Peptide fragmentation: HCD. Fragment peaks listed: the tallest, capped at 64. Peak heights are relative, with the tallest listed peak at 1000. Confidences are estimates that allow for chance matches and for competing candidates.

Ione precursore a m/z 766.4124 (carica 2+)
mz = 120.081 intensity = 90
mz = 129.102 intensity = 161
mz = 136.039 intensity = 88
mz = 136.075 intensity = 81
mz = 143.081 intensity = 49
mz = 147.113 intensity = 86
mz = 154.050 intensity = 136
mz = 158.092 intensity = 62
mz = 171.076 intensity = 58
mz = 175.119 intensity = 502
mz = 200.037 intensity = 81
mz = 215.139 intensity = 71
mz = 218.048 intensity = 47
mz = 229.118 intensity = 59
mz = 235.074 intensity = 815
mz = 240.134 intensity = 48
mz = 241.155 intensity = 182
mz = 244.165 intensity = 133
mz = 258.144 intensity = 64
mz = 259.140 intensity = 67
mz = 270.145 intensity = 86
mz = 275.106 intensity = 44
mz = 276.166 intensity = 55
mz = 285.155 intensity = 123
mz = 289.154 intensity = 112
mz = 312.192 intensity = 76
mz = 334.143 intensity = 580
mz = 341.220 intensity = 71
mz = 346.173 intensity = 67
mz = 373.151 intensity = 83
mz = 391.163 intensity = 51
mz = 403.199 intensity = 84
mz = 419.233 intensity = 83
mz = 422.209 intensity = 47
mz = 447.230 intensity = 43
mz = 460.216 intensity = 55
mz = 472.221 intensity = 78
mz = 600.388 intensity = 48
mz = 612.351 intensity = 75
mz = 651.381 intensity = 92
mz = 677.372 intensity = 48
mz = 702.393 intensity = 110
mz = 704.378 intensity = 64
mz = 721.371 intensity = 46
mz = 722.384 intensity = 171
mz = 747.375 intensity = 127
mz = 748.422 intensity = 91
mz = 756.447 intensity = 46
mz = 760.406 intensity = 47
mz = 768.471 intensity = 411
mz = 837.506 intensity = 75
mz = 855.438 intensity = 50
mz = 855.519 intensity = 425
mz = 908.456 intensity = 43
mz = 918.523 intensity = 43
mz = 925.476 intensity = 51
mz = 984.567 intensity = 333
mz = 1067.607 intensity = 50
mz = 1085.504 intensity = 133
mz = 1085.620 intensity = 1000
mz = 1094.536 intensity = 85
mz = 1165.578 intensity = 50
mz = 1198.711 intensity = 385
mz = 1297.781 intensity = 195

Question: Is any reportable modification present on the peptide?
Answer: Yes, oxidation on M2.

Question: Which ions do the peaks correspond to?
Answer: {"175.119": "y(1) +R", "600.388": "y(5)", "768.471": "y(7) +PA", "855.519": "y(8) +S", "984.567": "y(9) +E", "235.074": "b(2) +SM[+15.9949]", "334.143": "b(3) +V", "447.230": "b(4) +I", "158.092": "y(1)-NH3", "837.506": "y(8)-H2O", "171.076": "b(2)-CH4SO", "270.145": "b(3)-CH4SO", "419.233": "a(4)", "240.134": "int. PAA"}

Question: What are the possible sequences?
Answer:
1. SM[+15.9949]VITESPAALQLR: 0.99